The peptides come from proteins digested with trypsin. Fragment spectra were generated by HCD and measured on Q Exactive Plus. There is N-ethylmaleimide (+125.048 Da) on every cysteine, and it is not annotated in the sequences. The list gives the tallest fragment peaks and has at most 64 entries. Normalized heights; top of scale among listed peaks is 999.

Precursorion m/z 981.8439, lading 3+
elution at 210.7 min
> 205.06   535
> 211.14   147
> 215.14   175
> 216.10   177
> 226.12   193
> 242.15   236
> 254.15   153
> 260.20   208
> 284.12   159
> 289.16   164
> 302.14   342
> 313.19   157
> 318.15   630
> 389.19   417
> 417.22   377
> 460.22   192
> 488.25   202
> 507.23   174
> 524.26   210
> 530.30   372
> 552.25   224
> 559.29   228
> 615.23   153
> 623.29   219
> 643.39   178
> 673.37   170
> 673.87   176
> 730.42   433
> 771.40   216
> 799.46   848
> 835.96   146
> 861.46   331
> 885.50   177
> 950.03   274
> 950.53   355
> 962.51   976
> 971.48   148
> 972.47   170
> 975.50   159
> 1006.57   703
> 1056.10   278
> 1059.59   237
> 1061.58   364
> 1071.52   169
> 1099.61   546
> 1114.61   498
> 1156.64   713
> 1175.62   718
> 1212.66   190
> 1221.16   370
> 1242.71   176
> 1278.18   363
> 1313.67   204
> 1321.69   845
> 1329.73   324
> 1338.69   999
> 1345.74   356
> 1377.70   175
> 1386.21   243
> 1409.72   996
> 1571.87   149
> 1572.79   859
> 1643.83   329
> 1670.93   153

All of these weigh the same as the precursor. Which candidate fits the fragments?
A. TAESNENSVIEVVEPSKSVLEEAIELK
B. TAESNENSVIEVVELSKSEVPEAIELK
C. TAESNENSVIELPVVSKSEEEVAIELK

Result: B, TAESNENSVIEVVELSKSEVPEAIELK.

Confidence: 0.99
Fragment annotation:
m/z 799.46: y7
m/z 1321.69: y24 2+
m/z 1156.64: y21 2+
m/z 1006.57: y18 2+
m/z 1099.61: y20 2+
m/z 1114.61: y10
m/z 1221.16: y22 2+
m/z 1278.18: y23 2+
m/z 950.53: y17 2+ iso1
m/z 302.14: b3
m/z 1329.73: y12
m/z 1056.10: y19 2+
m/z 950.03: y17 2+
m/z 1386.21: y25 2+
m/z 260.20: y2
m/z 1212.66: y22-NH3 2+
m/z 885.50: y16 2+
m/z 1242.71: y11
m/z 1377.70: y25-NH3 2+
m/z 284.12: b3-H2O
m/z 615.23: b6-NH3
m/z 1670.93: y15
m/z 1571.87: y14
m/z 835.96: y15 2+